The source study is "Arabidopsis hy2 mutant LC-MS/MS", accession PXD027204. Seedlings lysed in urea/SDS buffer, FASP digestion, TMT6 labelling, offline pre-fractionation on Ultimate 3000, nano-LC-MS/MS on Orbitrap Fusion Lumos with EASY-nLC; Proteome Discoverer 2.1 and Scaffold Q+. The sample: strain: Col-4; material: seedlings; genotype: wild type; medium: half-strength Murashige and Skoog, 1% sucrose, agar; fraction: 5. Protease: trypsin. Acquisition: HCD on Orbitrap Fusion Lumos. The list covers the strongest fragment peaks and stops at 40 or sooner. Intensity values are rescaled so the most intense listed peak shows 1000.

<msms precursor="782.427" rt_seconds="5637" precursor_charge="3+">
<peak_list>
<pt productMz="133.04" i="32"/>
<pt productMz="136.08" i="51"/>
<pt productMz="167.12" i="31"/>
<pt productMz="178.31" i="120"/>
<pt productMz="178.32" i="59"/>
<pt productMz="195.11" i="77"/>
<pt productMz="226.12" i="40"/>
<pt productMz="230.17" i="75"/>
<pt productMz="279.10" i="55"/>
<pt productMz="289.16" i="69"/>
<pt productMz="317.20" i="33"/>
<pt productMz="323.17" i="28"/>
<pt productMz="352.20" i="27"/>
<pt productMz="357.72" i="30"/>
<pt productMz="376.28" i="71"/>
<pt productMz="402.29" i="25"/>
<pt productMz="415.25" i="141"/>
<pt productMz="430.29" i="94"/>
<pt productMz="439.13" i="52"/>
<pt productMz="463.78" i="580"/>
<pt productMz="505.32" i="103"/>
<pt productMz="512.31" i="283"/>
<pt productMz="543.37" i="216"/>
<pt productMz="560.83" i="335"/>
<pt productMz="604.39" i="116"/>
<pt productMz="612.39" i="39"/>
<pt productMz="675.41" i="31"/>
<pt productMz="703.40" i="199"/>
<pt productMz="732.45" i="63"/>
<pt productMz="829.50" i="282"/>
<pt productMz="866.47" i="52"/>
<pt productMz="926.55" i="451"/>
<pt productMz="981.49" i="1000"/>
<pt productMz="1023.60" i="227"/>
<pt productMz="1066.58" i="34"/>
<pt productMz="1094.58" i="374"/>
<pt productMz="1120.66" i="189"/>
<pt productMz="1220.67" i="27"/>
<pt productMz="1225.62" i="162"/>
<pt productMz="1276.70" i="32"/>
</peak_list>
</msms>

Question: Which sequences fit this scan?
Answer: [TMT6plex]-SLLC[Carbamidomethyl]YDIMPPPPQVEK[TMT6plex]
Chance of being right: 0.99
Other contenders: none

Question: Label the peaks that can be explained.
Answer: immonium C(cam) (133.04); immonium Y (136.08); internal PP-CO (167.12); internal PP (195.11); internal PQ (226.12); whole tag (230.17); internal YD (279.10); b1 (317.20); internal PPQ (323.17); y4-H2O²⁺ (357.72); y1 (376.28); a2 (402.29); y5²⁺ (415.25); b2 (430.29); internal C[Carbamidomethyl]YD (439.13); y6²⁺ (463.78); y2 (505.32); y7²⁺ (512.31); b3 (543.37); y8²⁺ (560.83); y3 (604.39); a4 (675.41); b4 (703.40); y4 (732.45); y5 (829.50); b5 (866.47); y6 (926.55); b6 (981.49); y7 (1023.60); a7 (1066.58); b7 (1094.58); y8 (1120.66); b8 (1225.62)

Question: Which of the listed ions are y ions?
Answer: y1, y2, y3, y4, y5, y6, y7 and y8.

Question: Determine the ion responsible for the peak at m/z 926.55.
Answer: The signal at m/z 926.55 is annotated y6: the last 6 residues (PPQVEK), charge 1+.

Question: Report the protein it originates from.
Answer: Glycerol-3-phosphate acyltransferase, chloroplastic (ATS1, Q43307), residues 365 to 380; number of other genes with the same peptide: 3.

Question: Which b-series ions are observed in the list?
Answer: b1, b2, b3, b4, b5, b6, b7 and b8.